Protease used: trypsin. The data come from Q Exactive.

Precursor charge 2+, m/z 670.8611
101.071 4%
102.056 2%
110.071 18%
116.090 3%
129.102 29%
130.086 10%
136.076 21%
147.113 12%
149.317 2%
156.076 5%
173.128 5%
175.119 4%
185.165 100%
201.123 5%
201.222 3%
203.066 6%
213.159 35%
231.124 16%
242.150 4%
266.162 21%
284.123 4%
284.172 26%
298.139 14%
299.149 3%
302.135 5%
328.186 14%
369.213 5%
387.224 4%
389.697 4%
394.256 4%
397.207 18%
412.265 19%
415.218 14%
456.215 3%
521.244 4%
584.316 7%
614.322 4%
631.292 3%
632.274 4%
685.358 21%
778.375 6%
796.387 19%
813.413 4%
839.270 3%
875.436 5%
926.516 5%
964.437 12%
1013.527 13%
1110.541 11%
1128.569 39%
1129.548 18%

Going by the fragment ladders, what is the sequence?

Precursor (2+) at m/z 670.8611: neutral mass 1339.708 Da.

The y series is read from the C-terminus and starts from water plus a proton (19.018):
y1 147.113: +128.095 = K
y2 284.172: +137.059 = H
y3 412.265: +128.093 = K
y5 584.316: +172.051 = a gap that may be D + G (this step gives no order)
y6 685.358: +101.042 = T
y7 813.413: +128.055 = Q
y8 926.516: +113.103 = L/I
y10 1128.569: +202.053 = a gap that may be D + S (this step gives no order)
From the last y ion to the whole peptide (MH+): 212.15 = a gap that may be L/I + V (this step gives no order)

b ladder, read from the N-terminal end, beginning with a proton (1.007):
b2 213.159: +212.152 = a gap that may be L/I + V (this step gives no order)
b3 328.186: +115.027 = D
b4 415.218: +87.032 = S

So far the sequence reads {212.152}DSLQT{172.051}KHK, with masses in place of the unread parts. L is written for L/I.

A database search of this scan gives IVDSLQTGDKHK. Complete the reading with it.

IV weighs 212.152, for the gap of 212.152.
GD weighs 172.048, for the gap of 172.051.
Total: 1339.710 Da calculated, 1339.708 Da from the precursor.

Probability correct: 0.99
Fragment ions: 185.165 [a2]; 1128.569 [y10]; 213.159 [b2]; 129.102 [y1-H2O]; 284.172 [y2]; 266.162 [y2-H2O]; 685.358 [y6]; 796.387 [y7-NH3]; 412.265 [y3]; 397.207 [b4-H2O]; 110.071 [imm H]; 415.218 [b4]; 328.186 [b3]; 1013.527 [y9]; 147.113 [y1]; 1110.541 [y10-H2O]; 130.086 [y1-NH3]; 584.316 [y5]; 203.066 [internal DS]; 201.123 [internal SL]; 302.135 [internal VDS]; 173.128 [internal SL-CO]; 926.516 [y8]; 614.322 [y11++]; 284.123 [internal VDS-H2O]; 813.413 [y7]; 101.071 [imm Q]; 242.150 [internal LQ]; 387.224 [a4]; 394.256 [y3-H2O]